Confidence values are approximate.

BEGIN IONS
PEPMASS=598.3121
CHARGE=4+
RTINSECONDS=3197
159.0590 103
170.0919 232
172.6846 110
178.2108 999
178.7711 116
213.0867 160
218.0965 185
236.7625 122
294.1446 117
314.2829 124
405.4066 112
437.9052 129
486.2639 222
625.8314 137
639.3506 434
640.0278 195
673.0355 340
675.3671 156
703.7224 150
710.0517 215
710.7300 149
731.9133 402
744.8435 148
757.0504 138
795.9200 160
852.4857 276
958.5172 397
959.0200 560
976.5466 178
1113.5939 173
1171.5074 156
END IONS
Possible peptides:
* NMQTPDIQLVHHSAIQK[GG]STK, probability 0.65
* NMQTPDIQLVHHSAIQKSTK[GG], probability 0.25
Protein match: Epsilon-sarcoglycan (SGCE, O43556)
Protein positions: 350-369
Organism: Homo sapiens
Peaks accounted for for the leading candidate:
* 218.0965 = a2
* 625.8314 = y10++
* 639.3506 = y16+++
* 673.0355 = y17+++
* 675.3671 = y11++
* 731.9133 = y12++
* 852.4857 = y14++
* 958.5172 = y16++
* 959.0200 = y16++ 13C
* 976.5466 = y8
* 1113.5939 = y9

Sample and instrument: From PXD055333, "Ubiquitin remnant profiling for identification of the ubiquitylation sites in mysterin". In terms of species, the sample is from Homo sapiens. The sample: strain: HEK293T; material: cells; extract: K-ε-GG ubiquitin remnant peptide enrichment. The protease used was trypsin. Fragmentation: HCD; instrument: Orbitrap Fusion Lumos.